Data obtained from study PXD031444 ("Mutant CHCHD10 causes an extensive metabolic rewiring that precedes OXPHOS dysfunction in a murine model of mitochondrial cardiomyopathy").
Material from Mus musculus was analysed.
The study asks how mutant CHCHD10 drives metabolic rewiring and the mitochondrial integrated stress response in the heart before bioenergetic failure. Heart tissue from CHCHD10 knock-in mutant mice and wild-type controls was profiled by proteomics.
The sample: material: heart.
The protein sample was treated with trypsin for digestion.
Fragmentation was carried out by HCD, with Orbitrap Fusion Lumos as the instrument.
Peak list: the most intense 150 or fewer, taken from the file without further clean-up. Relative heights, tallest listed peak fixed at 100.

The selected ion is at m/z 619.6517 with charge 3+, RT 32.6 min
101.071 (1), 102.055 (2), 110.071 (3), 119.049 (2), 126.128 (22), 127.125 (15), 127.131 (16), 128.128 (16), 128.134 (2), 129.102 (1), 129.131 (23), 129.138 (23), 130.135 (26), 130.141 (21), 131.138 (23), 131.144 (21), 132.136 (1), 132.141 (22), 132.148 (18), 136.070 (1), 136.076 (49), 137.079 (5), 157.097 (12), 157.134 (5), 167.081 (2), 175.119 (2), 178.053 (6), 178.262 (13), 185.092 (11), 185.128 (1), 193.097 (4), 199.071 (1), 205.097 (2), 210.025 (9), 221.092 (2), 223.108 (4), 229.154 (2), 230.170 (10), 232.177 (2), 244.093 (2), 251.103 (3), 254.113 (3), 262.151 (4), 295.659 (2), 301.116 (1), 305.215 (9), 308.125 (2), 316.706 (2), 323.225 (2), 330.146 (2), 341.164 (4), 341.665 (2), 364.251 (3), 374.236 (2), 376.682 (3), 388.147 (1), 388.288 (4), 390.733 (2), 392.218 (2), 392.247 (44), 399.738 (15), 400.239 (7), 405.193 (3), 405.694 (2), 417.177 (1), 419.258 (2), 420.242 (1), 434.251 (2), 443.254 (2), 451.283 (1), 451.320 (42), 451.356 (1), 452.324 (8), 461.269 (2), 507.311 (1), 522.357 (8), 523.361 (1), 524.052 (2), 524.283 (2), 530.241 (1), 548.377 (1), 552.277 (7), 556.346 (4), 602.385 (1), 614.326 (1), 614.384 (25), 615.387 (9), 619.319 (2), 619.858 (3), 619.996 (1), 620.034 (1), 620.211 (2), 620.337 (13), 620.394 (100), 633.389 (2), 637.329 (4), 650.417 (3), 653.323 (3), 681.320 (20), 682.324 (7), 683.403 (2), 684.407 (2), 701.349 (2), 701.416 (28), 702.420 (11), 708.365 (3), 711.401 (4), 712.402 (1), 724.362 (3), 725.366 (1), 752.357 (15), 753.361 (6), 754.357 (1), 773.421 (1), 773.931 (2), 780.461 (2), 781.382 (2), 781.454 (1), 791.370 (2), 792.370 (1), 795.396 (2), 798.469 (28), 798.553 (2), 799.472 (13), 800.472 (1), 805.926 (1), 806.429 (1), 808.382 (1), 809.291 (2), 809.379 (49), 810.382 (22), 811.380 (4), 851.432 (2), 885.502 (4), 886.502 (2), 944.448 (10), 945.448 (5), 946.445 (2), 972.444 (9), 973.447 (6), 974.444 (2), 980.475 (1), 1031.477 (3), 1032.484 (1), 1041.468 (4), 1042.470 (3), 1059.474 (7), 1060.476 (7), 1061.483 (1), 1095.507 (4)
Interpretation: [+304.2071]-SC[+57.0215]EAGYSPSYK[+304.2071] (confidence 0.99)
Mods: a TMTpro tag on the N-terminus, carbamidomethylation on C2 and a TMTpro tag on K11
Molecular formula: C69[13C]14H127N15[15N]4O26S
Mass error: +3.3 ppm
Matched intensity: 73%
Bond coverage: 10 of 10
Protein match: Cathepsin B (Ctsb, P10605)
Residues: 210-220
Species: Mus musculus
Measured neutral mass: 1855.933 Da
Order taken from the database: none
Explained peaks:
102.055: imm E
126.128: reporter ion
127.125: reporter ion
127.131: reporter ion
128.128: reporter ion
128.134: reporter ion
129.131: reporter ion
129.138: reporter ion
130.135: reporter ion
130.141: reporter ion
131.138: reporter ion
131.144: reporter ion
132.136: reporter ion
132.141: reporter ion
132.148: reporter ion
136.076: imm Y
137.079: imm Y 13C
157.097: int SP-CO
167.081: int SP-H2O
185.092: int SP
193.097: int GY-CO
221.092: int GY
223.108: int YS-CO
251.103: int YS
305.215: intact tag
308.125: int GYS
364.251: a1+
390.733: y4-H2O++
392.247: b1+
399.738: y4++
400.239: y4++ 13C
434.251: y5-H2O++
443.254: y5++
451.320: y1+
452.324: y1+ 13C
524.283: a2+
552.277: b2+
614.384: y2+
615.387: y2+ 13C
653.323: a3+
681.320: b3+
682.324: b3+ 13C
683.403: y3-H2O+
684.407: y3-H2O+ 13C
701.416: y3+
702.420: y3+ 13C
724.362: a4+
725.366: a4+ 13C
752.357: b4+
753.361: b4+ 13C
754.357: b4+ 13C2
780.461: y4-H2O+
781.382: a5+
791.370: b5-H2O+
792.370: b5-H2O+ 13C
798.469: y4+
799.472: y4+ 13C
800.472: y4+ 13C2
809.379: b5+
810.382: b5+ 13C
811.380: b5+ 13C2
885.502: y5+
886.502: y5+ 13C
944.448: a6+
945.448: a6+ 13C
946.445: a6+ 13C2
972.444: b6+
973.447: b6+ 13C
974.444: b6+ 13C2
1031.477: a7+
1032.484: a7+ 13C
1041.468: b7-H2O+
1042.470: b7-H2O+ 13C
1059.474: b7+
1060.476: b7+ 13C
1061.483: b7+ 13C2